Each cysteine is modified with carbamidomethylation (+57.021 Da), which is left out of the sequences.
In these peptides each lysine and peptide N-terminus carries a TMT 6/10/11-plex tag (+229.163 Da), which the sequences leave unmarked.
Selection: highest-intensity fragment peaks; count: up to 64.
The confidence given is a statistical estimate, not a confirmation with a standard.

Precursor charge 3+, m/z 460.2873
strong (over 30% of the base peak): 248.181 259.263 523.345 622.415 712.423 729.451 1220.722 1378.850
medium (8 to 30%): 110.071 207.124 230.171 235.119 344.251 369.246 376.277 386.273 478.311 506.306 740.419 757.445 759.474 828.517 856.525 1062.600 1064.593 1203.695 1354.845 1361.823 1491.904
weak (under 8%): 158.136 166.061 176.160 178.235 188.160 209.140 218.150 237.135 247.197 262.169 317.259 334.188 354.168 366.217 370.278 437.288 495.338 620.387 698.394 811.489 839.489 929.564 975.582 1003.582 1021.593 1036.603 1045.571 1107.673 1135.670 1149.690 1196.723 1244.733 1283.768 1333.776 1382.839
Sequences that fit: {"RHPHVFK": "secure, 99%"}
Chemical formula: C59[13C]8H105N17[15N]2O12
Cleavages seen: 6 of 6
Protein: Uncharacterized protein YabN (yabN, P37556)
Protein positions: 323-329
Species: Bacillus subtilis
Fragment ions: {"prec": 1378.850, "y2": 523.345, "y3": 622.415, "a4": 729.451, "b2-NH3": 506.306, "b4": 757.445, "H immonium": 110.071, "cleaved tag": 230.171, "y4": 759.474, "y1": 376.277, "b4-NH3": 740.419, "b1": 386.273, "a6": 975.582, "b5-NH3": 839.489, "b6": 1003.582, "a2": 495.338, "internal-PHV": 334.188, "b3": 620.387, "b2^2": 262.169}

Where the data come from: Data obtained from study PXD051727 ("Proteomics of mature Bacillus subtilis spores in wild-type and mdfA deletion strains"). Organism(s): Bacillus subtilis PY79. Sample details: strain: PY79; material: mature spores; extract: high pH reversed-phase peptide fraction; fraction: 8. The proteins had been digested by trypsin. Data were collected on Orbitrap Fusion.